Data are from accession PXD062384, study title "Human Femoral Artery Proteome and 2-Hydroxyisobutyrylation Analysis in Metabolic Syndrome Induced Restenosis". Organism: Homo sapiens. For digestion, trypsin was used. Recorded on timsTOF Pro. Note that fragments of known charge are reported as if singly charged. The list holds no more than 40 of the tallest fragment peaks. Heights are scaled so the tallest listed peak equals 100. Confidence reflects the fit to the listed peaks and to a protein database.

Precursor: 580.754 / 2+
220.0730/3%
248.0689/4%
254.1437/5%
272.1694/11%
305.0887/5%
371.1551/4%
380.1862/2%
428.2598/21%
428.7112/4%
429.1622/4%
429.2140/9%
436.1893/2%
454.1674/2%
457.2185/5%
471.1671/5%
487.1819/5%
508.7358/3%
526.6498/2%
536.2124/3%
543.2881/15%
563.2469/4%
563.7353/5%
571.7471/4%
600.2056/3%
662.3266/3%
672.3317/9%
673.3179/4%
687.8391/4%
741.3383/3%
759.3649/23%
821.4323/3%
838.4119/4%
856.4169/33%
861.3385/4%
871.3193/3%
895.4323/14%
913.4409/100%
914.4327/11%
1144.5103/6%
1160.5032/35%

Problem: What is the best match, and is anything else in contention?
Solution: SC[Carbamidomethyl]GPSEDGVPR, probability 0.99

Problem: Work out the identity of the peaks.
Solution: 220.07 -> a2 | 248.07 -> b2 | 272.17 -> y2 | 305.09 -> b3 | 371.16 -> internal GPSE | 380.19 -> y7^2 | 428.26 -> y4 | 428.71 -> y8^2 | 429.16 -> internal PSED | 457.22 -> y9^2 | 471.17 -> b5-18 | 543.29 -> y5 | 571.75 -> p-18^2 | 600.21 -> b6-18 | 672.33 -> y6 | 741.34 -> y7-18 | 759.36 -> y7 | 838.41 -> y8-18 | 856.42 -> y8 | 871.32 -> b9-18 | 895.43 -> y9-18 | 913.44 -> y9 | 1160.50 -> p

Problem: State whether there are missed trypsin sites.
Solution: Count: 0.